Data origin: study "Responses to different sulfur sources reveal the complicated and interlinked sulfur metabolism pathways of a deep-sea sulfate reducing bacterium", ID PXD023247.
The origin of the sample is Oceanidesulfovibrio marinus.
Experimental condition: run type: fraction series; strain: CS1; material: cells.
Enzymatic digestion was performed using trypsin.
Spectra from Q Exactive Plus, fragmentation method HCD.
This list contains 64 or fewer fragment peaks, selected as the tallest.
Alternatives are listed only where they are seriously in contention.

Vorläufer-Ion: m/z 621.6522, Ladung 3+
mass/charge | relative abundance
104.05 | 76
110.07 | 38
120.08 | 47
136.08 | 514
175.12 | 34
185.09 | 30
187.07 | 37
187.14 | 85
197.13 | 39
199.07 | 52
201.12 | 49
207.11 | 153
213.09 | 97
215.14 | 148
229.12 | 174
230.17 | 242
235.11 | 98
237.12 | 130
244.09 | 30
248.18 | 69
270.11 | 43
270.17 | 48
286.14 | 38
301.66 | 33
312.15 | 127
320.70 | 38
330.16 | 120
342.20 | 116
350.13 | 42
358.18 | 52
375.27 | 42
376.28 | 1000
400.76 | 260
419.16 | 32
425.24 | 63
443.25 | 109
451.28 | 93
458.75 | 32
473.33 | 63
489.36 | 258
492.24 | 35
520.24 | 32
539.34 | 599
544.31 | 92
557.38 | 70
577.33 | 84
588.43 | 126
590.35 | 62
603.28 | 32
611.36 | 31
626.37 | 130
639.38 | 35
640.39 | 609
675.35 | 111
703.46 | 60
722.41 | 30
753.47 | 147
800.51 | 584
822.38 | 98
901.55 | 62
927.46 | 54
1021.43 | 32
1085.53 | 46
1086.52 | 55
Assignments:
376.28,y1
539.34,y2
270.17,y2++
640.39,y3
320.70,y3++
753.47,y4
235.11,b2
350.13,b3
520.24,b5
603.28,b6-H2O
1021.43,b10-H2O
207.11,a2
492.24,a5
187.07,int(AD)
187.14,int(LT-CO)
197.13,int(LT-H2O)
215.14,int(LT)
244.09,int(ADG)
286.14,int(DGL)
419.16,int(TMAD)
104.05,M immonium
136.08,Y immonium
230.17,cleaved tag
Ranked matches:
#1 YADGLTMADTAITYK[TMT6plex], probability 99%
Explained intensity: 52%
Cleavages seen: 7 of 14
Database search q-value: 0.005
Species: Oceanidesulfovibrio marinus
Order taken from the database: Y1-A2, G4-L5, T6-A11